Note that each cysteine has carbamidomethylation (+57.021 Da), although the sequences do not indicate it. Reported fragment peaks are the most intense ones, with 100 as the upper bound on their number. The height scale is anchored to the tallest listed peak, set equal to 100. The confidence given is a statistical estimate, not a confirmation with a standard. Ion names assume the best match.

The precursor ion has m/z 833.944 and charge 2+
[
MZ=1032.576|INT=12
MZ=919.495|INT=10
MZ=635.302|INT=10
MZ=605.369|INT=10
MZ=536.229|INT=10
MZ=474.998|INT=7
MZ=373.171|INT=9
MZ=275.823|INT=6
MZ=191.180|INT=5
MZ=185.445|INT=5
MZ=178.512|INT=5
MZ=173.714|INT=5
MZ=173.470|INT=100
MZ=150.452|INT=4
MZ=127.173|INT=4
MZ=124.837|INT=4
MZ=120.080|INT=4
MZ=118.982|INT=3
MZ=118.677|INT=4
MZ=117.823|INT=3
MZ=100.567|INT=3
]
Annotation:
m/z 120.08: Imm-F
m/z 373.17: b3
m/z 536.23: b4
m/z 605.37: y5
m/z 635.30: b5
m/z 919.50: y8
m/z 1032.58: y9
Possible peptides:
#1 [Carbamyl]-LSEYVLAQDGIIFR (weak, 40%)
#2 anything else (weak, 60%)

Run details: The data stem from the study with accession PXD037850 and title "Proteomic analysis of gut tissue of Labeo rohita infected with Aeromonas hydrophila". The analysed material came from Labeo rohita. Conditions of this sample: material: intestine tissue; treatment: vehicle (PBS injection); time: 48 hours post infection. Proteins were cut into peptides with trypsin. Acquisition: HCD on Orbitrap Fusion.